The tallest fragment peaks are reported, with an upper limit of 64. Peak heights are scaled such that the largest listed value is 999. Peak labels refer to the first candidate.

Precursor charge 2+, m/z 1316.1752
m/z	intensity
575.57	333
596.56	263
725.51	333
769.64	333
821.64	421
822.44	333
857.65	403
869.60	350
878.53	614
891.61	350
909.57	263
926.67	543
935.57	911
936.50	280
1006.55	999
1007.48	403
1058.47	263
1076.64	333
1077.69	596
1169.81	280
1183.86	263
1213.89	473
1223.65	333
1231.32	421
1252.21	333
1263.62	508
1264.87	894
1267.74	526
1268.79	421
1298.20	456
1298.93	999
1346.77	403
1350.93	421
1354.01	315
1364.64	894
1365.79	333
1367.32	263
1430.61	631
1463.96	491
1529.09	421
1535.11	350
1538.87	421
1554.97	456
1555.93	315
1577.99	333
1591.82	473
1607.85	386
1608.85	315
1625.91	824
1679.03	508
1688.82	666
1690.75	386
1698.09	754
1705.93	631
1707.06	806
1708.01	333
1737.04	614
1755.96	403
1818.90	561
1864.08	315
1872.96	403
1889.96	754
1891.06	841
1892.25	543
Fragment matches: 821.64 y9, 878.53 y10, 935.57 y11, 1006.55 y12, 1077.69 y13, 1263.62 y14, 1364.64 y15, 1463.96 y16, 1577.99 y17, 1705.93 y18, 1818.90 y19, 1889.96 y20, 1231.32 y26++, 926.67 b10, 1267.74 b13, 1554.97 b15, 1625.91 b16, 909.57 b10-NH3, 936.50 y11 isotope, 1007.48 y12 isotope, 1268.79 b13 isotope, 1365.79 y15 isotope, 1555.93 b15 isotope, 1707.06 y18 isotope, 1891.06 y20 isotope
Rank 1: LGSTGNVLAIQNVTWAAGGAGTESAGTK
Estimated confidence: strong
Mods: none; Molecular formula: C112H183N33O40; Error: +2.2 ppm; Matched intensity: 46%; Neutral mass: 2630.336 Da

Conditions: The study's record names Bathymodiolus thermophilus and Bathymodiolus azoricus. Experimental condition: material: gill tissue. Protease used: trypsin. Fragment m/z values are accurate only to about 0.5.